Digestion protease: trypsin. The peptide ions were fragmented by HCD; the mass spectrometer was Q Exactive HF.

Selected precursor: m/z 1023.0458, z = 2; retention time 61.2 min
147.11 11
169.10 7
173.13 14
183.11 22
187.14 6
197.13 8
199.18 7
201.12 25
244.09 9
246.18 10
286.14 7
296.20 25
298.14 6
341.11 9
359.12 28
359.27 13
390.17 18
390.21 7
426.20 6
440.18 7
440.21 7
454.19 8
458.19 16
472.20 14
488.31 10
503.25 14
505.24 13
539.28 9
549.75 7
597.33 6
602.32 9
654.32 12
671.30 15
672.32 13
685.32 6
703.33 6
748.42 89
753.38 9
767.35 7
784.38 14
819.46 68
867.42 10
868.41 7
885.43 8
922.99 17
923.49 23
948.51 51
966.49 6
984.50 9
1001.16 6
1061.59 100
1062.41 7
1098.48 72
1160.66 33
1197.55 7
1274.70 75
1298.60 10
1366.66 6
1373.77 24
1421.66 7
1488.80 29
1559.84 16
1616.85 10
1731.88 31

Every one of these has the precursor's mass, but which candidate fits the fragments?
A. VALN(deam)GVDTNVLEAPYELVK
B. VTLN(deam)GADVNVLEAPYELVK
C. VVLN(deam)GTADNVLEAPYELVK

VTLN(deam)GADVNVLEAPYELVK, choice B. Count the b and y ions that match: 12 for A, 20 for B and 13 for C.

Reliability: almost certain, 99%
Ions assigned:
y1 147.11
internal AP 169.10
a2 173.13
b2-H2O 183.11
b2 201.12
internal N(deam)GA 244.09
y2 246.18
internal LN(deam)G 286.14
b3-H2O 296.20
internal EAP 298.14
internal N(deam)GAD 359.12
y3 359.27
internal PYE 390.17
y4 488.31
internal PYEL 503.25
b6-H2O 539.28
internal PYELV 602.32
b7 672.32
y6 748.42
b8-H2O 753.38
y7 819.46
b9-H2O 867.42
b9-NH3 868.41
b9 885.43
y17 2+ 922.99
y17 2+ isotope 923.49
y8 948.51
b10-H2O 966.49
b10 984.50
y9 1061.59
y10 1160.66
y11 1274.70
y12 1373.77
y13 1488.80
y14 1559.84
y15 1616.85
y16 1731.88